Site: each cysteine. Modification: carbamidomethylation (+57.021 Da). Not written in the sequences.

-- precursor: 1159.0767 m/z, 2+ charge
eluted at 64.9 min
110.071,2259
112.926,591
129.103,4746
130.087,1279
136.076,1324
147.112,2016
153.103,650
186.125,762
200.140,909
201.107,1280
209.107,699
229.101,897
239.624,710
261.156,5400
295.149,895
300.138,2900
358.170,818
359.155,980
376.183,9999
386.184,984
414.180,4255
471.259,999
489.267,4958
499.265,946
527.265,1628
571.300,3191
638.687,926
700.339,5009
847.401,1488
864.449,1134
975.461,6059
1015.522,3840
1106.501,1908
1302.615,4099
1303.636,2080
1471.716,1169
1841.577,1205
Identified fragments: immonium H (110.071), y1-H2O (129.103), y1-NH3 (130.087), immonium Y (136.076), y1 (147.112), y2-H2O (186.125), internal MP-CO (201.107), internal MP (229.101), y3 (261.156), internal PMA (300.138), y4-H2O (358.170), y4-NH3 (359.155), y4 (376.183), internal HTF (386.184), internal PMAN (414.180), y5 (489.267), internal PMANI (527.265), b7 (700.339), b8 (847.401), b9 (975.461), y10 (1015.522), b10 (1106.501), b12 (1302.615)
Match: YLGGAHTFQMPVPMANIIN[+0.9840]GGK - good, 90%
Molecular formula: C104H161N27O29S2
Calculated monoisotopic mass: 2316.1395 Da
Error: -0.3 ppm
Matched intensity: 81%
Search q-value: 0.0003

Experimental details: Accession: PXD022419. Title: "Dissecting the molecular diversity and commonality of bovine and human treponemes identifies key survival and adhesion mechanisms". Conditions of this sample: material: cell pellet. Digestion was done with trypsin. Instrument used: Q Exactive.